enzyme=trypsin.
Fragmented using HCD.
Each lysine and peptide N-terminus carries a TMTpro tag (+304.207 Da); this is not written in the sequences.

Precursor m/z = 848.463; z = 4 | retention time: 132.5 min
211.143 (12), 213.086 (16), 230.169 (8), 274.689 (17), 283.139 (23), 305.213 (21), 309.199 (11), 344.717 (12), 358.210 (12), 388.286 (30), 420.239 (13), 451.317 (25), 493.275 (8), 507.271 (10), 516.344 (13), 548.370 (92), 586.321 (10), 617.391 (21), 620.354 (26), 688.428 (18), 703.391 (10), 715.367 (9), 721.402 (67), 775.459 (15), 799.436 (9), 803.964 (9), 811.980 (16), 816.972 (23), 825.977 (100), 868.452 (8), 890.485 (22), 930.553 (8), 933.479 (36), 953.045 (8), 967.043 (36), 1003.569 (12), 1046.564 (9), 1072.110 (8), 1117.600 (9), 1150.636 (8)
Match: DSITPDIATKPGQPLFLDSAS[Phospho]PK
Confidence: 0.99
Modifications: phosphorylation on S21 | Measured neutral mass: 3389.823 Da
Interpreted peaks: 211.143: internal-PL; 213.086: internal-PD; 274.689: y2++; 283.139: internal-PGQ; 305.213: intact tag; 309.199: y3-H3PO4++; 344.717: y4-H3PO4++; 358.210: internal-PLF; 420.239: b1; 451.317: y1; 493.275: internal-PGQPL; 507.271: b2; 548.370: y2; 586.321: internal-PLFLD; 617.391: y3-H3PO4; 620.354: b3; 688.428: y4-H3PO4; 703.391: b4-H2O; 715.367: y3; 721.402: b4; 775.459: y5-H3PO4; 816.972: b10-H2O++; 825.977: b10++; 890.485: y6-H3PO4; 930.553: internal-PDIATK; 933.479: b6; 967.043: b13++; 1003.569: y7-H3PO4; 1046.564: b7; 1072.110: b15++; 1117.600: b8; 1150.636: y8-H3PO4